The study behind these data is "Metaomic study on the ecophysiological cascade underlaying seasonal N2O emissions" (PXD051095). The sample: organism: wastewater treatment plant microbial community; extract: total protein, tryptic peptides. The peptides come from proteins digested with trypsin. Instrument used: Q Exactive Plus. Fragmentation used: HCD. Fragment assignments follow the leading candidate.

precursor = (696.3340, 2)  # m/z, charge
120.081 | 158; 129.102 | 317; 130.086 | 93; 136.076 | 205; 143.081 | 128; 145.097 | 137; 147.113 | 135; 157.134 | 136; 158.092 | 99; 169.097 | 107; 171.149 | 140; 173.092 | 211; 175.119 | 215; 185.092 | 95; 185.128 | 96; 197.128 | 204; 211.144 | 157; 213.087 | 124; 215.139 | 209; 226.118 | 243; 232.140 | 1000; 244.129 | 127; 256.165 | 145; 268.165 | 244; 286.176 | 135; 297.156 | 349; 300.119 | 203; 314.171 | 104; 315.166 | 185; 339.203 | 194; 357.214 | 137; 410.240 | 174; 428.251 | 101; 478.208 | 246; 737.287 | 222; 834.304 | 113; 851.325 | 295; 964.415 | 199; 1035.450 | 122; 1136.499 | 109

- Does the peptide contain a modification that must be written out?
  No, none to report.

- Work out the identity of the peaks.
  143.081 b2, 145.097 internal-TA-CO, 157.134 internal-AI-CO, 158.092 y1-NH3, 173.092 internal-TA, 175.119 y1, 185.128 internal-AI, 197.128 internal-IT-H2O, 215.139 internal-IT, 232.140 y2, 256.165 b3, 268.165 internal-AIT-H2O, 286.176 internal-AIT, 339.203 b4-H2O, 357.214 b4, 410.240 b5-H2O, 428.251 b5, 478.208 y4, 737.287 y7, 834.304 y8-NH3, 851.325 y8, 964.415 y9, 1035.450 y10, 1136.499 y11

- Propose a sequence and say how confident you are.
  AAITALNGSDMDGR, near certain, 99%